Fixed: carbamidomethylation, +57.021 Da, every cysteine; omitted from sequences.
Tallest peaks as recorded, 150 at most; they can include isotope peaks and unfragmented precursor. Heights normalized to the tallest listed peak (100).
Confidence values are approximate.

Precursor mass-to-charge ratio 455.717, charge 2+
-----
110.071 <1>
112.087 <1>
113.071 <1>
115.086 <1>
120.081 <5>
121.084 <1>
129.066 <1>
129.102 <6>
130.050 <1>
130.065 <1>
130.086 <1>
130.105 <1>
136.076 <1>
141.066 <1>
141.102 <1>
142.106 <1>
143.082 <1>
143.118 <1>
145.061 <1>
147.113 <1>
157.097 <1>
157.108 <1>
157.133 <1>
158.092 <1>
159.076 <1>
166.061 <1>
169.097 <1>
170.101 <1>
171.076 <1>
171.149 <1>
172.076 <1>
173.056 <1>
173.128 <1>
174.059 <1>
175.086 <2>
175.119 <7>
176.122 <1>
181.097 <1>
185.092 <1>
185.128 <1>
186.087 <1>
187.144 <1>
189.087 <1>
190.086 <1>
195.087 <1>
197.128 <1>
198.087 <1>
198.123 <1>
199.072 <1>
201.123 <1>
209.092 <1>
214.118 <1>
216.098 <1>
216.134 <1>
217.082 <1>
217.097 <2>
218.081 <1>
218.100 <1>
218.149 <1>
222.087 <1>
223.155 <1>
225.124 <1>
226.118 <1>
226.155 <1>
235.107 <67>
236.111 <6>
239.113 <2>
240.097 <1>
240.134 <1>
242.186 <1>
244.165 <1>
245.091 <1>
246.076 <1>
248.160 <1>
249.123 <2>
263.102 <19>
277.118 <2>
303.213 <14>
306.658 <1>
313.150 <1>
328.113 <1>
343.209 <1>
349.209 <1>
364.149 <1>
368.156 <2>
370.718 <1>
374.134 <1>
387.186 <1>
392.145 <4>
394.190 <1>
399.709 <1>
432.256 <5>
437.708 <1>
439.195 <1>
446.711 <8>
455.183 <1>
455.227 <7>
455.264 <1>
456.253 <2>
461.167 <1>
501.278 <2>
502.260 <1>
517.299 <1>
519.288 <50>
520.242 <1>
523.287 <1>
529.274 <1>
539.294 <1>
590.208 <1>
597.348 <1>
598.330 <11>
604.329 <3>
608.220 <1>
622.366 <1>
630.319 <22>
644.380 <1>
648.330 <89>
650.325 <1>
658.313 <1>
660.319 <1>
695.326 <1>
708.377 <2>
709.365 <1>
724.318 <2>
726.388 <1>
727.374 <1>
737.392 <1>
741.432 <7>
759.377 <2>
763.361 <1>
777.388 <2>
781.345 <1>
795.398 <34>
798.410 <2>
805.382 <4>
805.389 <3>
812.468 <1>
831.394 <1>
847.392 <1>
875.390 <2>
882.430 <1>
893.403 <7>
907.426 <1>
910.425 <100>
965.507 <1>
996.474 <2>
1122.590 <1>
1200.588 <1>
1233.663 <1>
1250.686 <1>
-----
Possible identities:
1) DFESEKR (very strong)
Modifications: none
Formula: C38H59N11O15
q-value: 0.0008
From protein: Unconventional myosin-XVIIIa (Myo18a, Q9JMH9)
Location: 1643-1649
Protein's organism: Mus musculus
Precursor neutral mass: 909.419 Da
Stretches of unproven order: none
Peak labels: [(175.119, "y1"), (303.213, "y2"), (432.256, "y3"), (519.288, "y4"), (648.330, "y5"), (795.398, "y6"), (263.102, "b2"), (392.145, "b3"), (608.220, "b5"), (157.108, "y1-H2O"), (158.092, "y1-NH3"), (501.278, "y4-H2O"), (502.260, "y4-NH3"), (630.319, "y5-H2O"), (777.388, "y6-H2O"), (245.091, "b2-H2O"), (374.134, "b3-H2O"), (461.167, "b4-H2O"), (590.208, "b5-H2O"), (235.107, "a2"), (364.149, "a3"), (446.711, "prec-H2O++"), (910.425, "prec"), (189.087, "int. ES-CO"), (199.072, "int. ES-H2O"), (217.082, "int. ES"), (249.123, "int. FE-CO"), (277.118, "int. FE"), (112.087, "imm(R-NH3)"), (120.081, "imm(F)"), (121.084, "imm(F) isotope"), (176.122, "y1 isotope"), (236.111, "a2 isotope")]

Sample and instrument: The sample is from Mus musculus. Cleaved with trypsin. Data acquired on Orbitrap Fusion Lumos. Peaks come from MaxQuant's processed lists, in which most multiply charged fragments are given as 1+.